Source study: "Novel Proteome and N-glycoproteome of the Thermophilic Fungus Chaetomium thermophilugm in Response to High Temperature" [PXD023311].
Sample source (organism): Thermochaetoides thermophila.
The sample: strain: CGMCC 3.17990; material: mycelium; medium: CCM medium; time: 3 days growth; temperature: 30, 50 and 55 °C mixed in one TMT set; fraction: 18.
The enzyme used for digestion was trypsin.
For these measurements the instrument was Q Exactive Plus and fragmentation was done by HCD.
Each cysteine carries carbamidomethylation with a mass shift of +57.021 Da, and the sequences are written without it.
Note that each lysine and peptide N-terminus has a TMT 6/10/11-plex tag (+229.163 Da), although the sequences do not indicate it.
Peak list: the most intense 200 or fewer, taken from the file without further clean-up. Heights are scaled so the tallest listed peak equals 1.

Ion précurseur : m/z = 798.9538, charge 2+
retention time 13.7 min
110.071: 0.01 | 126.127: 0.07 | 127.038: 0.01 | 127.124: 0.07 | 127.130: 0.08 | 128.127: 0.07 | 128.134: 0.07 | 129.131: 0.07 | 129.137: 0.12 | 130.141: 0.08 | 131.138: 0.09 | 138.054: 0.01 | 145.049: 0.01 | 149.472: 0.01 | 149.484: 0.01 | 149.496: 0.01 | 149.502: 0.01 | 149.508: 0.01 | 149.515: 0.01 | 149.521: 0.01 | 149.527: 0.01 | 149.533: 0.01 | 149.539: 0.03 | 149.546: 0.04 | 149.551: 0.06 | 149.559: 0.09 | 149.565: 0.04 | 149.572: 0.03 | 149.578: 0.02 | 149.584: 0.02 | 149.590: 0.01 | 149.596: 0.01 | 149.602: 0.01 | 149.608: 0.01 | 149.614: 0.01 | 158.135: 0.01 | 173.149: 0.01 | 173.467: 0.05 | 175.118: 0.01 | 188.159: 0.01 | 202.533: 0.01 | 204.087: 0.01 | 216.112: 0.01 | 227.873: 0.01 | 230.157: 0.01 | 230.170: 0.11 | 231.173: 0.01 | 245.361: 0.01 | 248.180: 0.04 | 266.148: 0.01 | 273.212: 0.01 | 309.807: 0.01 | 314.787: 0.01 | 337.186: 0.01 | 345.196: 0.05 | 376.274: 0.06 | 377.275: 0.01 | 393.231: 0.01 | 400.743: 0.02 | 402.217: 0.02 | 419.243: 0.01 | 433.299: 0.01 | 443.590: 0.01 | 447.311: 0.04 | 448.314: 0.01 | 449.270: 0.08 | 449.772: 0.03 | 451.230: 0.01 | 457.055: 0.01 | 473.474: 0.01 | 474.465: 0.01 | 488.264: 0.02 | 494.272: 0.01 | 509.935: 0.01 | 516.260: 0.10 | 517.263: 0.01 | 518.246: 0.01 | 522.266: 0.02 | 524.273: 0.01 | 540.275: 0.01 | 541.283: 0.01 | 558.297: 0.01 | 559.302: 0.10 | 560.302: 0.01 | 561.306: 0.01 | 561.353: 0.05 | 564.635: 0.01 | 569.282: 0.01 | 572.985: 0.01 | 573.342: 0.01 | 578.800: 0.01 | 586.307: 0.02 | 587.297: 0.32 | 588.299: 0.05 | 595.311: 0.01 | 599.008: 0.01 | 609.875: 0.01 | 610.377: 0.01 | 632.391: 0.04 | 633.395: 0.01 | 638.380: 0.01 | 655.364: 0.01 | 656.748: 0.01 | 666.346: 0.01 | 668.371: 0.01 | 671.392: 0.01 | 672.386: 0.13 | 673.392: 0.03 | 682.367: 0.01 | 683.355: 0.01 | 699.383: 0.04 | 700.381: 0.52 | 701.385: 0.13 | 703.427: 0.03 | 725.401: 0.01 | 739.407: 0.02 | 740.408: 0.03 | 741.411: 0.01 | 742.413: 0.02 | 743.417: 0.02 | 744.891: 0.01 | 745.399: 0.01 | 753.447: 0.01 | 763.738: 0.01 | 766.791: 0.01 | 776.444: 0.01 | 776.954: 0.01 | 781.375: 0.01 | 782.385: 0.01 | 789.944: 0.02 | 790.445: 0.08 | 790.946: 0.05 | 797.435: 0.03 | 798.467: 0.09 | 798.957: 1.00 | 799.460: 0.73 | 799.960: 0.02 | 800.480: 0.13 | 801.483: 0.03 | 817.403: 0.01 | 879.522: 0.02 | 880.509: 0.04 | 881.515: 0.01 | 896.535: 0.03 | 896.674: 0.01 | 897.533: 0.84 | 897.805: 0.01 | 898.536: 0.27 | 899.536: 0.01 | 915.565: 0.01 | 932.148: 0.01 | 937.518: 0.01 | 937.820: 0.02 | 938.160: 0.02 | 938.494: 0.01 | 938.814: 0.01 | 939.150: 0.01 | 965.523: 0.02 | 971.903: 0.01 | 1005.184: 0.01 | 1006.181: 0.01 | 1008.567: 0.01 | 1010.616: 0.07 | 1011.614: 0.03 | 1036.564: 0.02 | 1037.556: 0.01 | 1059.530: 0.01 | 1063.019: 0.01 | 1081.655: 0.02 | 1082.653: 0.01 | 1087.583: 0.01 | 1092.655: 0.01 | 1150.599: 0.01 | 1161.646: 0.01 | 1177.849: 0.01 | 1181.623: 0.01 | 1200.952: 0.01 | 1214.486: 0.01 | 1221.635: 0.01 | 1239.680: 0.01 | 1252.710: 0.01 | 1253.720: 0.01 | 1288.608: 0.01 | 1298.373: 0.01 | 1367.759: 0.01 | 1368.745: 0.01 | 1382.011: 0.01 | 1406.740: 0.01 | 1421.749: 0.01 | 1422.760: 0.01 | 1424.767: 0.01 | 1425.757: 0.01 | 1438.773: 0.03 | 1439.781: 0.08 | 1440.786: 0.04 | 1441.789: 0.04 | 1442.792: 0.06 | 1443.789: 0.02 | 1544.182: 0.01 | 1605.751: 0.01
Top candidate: DGNALPPAANAK [near certain]
Intensity explained: 75%
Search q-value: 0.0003
From protein: General negative regulator of transcription subunit 1 (CTHT_0042750, G0SAL9)
Position in protein: 706-717
Order not fixed by the main ion series: none
Identified fragments:
798.957  precursor++
897.533  y7
799.460  precursor++ isotope
700.381  b5
587.297  b4
898.536  y7 isotope
672.386  a5
701.385  b5 isotope
129.137  tag reporter
230.170  intact tag
559.302  a4
516.260  b3
131.138  tag reporter
790.445  precursor-NH3++
127.130  tag reporter
449.270  y7++
130.141  tag reporter
127.124  tag reporter
129.131  tag reporter
128.127  tag reporter
1010.616  y8
128.134  tag reporter
126.127  tag reporter
376.274  y1
561.353  y3
790.946  precursor-NH3++ isotope
345.196  b1
588.299  b4 isotope
632.391  y4
447.311  y2
880.509  y7-NH3
449.772  y7++ isotope
673.392  a5 isotope
1011.614  y8 isotope
703.427  y5
789.944  precursor-H2O++
799.960  precursor++ 2nd isotope
1081.655  y9
522.266  internal PPAANA
402.217  b2
965.523  b8
1036.564  b9
400.743  y6++
488.264  a3
517.263  b3 isotope
1252.710  y11
1253.720  y11 isotope
560.302  a4 isotope
1150.599  b10
683.355  b5-NH3
881.515  y7-NH3 isotope
682.367  b5-H2O
899.536  y7 2nd isotope
561.306  a4 2nd isotope
448.314  y2 isotope
337.186  internal PPAA
633.395  y4 isotope
1008.567  a9
1221.635  b11
1082.653  y9 isotope
266.148  internal PPA
451.230  internal PPAAN
377.275  y1 isotope
569.282  b4-H2O
231.173  intact tag isotope